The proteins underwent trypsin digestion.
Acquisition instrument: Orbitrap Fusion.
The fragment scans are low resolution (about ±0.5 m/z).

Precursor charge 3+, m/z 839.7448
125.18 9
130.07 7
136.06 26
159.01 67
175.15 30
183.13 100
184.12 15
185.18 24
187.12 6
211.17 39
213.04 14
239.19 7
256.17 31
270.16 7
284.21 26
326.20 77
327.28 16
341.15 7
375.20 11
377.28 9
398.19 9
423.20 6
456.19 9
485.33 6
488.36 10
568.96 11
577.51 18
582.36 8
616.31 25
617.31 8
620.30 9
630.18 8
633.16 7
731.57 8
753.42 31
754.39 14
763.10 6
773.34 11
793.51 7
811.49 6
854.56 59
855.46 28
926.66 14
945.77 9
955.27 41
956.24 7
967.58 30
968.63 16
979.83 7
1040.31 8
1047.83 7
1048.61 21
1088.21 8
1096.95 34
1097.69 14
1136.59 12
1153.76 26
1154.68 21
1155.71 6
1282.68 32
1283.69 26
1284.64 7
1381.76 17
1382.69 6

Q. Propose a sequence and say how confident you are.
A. PIDPWGGSYYVEWLTHQLAER, probability 0.99

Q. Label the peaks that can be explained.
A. 183.13 a2; 326.20 b3; 159.01 immonium W; 854.56 y7 or y13++; 955.27 y16++; 211.17 b2; 1096.95 y18++; 1282.68 y10; 753.42 y6; 175.15 y1; 967.58 y8; 136.06 immonium Y; 1283.69 y10 M+1; 1153.76 y9; 616.31 y5; 1154.68 y9 M+1; 577.51 y9++; 1381.76 y11; 968.63 y8 M+1; 926.66 y15++; 754.39 y6 M+1; 1136.59 b10 or y9-NH3; 375.20 y3; 568.96 b10++; 773.34 y12++; 488.36 y4; 377.28 y6++; 617.31 y5 M+1; 731.57 y18+++; 1382.69 y11 M+1; 423.20 b4

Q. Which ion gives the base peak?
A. Assignment for m/z 183.13: a2, i.e. the first 2 residues (PI), charge 1+, minus CO.

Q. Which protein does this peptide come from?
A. Probable methylmalonyl-CoA mutase large subunit (MSMEG_3159, A0QX36), residues 416 to 436.